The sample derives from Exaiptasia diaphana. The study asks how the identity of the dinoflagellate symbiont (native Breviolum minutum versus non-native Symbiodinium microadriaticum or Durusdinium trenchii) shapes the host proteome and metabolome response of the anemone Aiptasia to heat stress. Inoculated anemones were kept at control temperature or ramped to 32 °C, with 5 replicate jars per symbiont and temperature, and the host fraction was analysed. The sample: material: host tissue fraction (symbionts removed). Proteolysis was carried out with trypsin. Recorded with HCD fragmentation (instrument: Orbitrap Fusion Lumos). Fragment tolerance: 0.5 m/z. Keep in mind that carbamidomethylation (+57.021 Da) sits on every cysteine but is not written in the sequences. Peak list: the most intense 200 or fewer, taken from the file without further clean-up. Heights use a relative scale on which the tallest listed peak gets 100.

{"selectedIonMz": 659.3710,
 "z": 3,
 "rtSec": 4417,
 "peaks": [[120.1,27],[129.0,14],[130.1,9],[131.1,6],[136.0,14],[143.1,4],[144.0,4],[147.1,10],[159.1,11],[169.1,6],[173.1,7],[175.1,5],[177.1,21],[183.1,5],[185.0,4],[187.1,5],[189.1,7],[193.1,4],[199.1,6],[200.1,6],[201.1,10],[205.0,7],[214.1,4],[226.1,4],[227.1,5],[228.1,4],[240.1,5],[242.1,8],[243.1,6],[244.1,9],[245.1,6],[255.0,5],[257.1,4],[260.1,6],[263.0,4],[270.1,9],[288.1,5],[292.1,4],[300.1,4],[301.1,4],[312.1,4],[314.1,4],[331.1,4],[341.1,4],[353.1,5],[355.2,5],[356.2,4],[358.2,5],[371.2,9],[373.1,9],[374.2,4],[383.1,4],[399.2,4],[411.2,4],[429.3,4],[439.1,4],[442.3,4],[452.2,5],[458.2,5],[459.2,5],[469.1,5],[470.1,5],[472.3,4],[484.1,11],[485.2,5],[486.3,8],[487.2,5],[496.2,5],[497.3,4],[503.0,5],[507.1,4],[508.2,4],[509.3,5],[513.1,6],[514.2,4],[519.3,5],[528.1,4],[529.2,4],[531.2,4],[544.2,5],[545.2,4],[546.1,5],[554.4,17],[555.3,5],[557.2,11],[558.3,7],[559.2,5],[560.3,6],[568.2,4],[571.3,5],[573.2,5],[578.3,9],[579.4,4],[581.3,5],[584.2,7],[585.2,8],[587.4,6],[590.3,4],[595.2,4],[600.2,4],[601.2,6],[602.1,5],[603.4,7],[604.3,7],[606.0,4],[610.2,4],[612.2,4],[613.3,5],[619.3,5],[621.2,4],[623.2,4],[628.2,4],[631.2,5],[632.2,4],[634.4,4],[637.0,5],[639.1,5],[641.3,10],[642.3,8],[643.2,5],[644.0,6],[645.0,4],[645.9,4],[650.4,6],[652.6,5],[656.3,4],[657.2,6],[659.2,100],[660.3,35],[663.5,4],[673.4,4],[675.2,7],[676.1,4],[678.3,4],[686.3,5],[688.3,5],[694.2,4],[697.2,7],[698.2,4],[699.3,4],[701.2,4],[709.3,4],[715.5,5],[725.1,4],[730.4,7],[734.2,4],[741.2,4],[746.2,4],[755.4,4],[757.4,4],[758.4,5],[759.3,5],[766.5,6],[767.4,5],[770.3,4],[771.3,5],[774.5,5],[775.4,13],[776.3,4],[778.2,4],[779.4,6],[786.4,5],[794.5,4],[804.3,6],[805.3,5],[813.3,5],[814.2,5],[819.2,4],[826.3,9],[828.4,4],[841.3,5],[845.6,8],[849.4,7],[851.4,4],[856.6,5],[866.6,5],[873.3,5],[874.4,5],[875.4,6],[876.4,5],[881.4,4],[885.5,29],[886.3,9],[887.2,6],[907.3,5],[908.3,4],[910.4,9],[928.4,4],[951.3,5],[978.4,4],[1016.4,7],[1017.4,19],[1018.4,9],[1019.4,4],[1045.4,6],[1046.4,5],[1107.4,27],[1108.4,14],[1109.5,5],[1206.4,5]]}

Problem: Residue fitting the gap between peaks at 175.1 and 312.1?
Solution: They sit 137.0 apart, and that matches histidine (H) (residue mass 137.1).

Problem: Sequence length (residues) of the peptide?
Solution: Residue count: 18.

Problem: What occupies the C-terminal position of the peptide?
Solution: That is arginine (R).

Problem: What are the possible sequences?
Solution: ISSIQQIVPALELANSHR - firm

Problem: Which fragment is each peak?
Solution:
y1 175.1
y2 312.1
y3 399.2
y4 513.1
y5 584.2
y7 826.3
y10 1107.4
y10^2+ 554.4
b2 201.1
b3 288.1
b6 657.2
b7 770.3
b9^2+ 484.1
b3-H2O 270.1
y10 isotope 1108.4

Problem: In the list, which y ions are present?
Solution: y1, y2, y3, y4, y5, y7 and y10.

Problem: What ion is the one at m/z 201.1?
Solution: It is b2 at m/z 201.1: the first 2 residues (IS), charge 1+.